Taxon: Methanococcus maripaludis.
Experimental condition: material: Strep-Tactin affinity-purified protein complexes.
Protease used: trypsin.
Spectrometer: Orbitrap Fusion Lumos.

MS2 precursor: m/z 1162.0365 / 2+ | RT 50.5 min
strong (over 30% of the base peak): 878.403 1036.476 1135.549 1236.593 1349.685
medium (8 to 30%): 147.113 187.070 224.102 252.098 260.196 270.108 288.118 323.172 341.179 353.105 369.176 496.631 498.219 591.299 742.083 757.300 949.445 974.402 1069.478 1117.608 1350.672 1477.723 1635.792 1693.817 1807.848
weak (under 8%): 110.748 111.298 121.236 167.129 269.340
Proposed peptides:
1. EGTVEDGSAQITVSASAESDEIK, secure
Elemental formula: C94H155N25O43 | Calculated mass: 2322.0711 Da | Mass error: -5.4 ppm | Intensity explained: 78% | Bonds covered: 14 of 22 | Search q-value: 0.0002 | Taxon: Methanococcus maripaludis | Measured neutral mass: 2322.058 Da
Identified fragments:
147.113  y1
187.070  b2
260.196  y2
270.108  b3-H2O
288.118  b3
369.176  b4-H2O
498.219  b5-H2O
591.299  y5
757.300  b8-H2O
878.403  y8
949.445  y9
974.402  b10
1036.476  y10
1069.478  b11-H2O
1135.549  y11
1236.593  y12
1349.685  y13
1477.723  y14
1635.792  y16
1807.848  y18